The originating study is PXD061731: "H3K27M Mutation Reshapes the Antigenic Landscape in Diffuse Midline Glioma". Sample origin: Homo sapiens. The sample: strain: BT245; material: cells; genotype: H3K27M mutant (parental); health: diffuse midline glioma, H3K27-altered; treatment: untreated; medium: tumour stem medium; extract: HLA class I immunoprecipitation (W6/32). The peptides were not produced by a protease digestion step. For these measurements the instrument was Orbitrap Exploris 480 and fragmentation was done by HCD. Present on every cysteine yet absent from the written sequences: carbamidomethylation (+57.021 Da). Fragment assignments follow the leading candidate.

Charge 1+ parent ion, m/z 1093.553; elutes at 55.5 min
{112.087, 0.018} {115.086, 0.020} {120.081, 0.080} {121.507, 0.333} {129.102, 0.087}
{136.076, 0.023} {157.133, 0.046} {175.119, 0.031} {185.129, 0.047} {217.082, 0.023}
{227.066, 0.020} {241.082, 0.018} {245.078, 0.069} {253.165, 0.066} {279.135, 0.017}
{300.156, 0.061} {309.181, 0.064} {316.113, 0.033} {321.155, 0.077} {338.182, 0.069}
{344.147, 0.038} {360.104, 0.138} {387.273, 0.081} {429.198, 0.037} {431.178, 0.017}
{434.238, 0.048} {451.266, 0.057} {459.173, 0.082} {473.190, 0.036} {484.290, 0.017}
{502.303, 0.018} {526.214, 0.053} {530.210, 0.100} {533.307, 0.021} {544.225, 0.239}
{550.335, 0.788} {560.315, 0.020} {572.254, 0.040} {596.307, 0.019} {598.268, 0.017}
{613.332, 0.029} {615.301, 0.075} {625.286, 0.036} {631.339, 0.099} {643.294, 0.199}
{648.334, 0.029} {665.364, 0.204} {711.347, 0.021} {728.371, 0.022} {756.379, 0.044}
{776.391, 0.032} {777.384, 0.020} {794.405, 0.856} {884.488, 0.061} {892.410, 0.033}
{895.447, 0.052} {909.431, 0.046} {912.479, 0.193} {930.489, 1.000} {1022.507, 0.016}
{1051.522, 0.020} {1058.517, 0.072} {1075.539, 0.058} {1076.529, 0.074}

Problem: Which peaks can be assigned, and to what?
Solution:
y2 338.182
y3 451.266
y4 550.335
y5 665.364
y6 794.405
y7 909.431
y8 1022.507
b2 185.129
b3 300.156
b4 429.198
b5 544.225
b6 643.294
b7 756.379
b8 912.479
y4-NH3 533.307
y5-NH3 648.334
y6-H2O 776.391
y6-NH3 777.384
y7-NH3 892.410
b5-H2O 526.214
b6-H2O 625.286
b8-NH3 895.447
a2 157.133
a6 615.301
a8 884.488
p-H2O 1075.539
p-NH3 1076.529
int. DE-CO 217.082
int. DE-H2O 227.066
int. DE 245.078
int. EDV 344.147
int. DED 360.104
int. DEDV 459.173
int. IDED 473.190
int. DVLR 484.290
immonium R-NH3 112.087
immonium Y 136.076

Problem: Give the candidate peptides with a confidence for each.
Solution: AIDEDVLRY - 99%

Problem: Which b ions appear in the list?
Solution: b2, b3, b4, b5, b6, b7 and b8.

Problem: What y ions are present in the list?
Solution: y2, y3, y4, y5, y6, y7 and y8.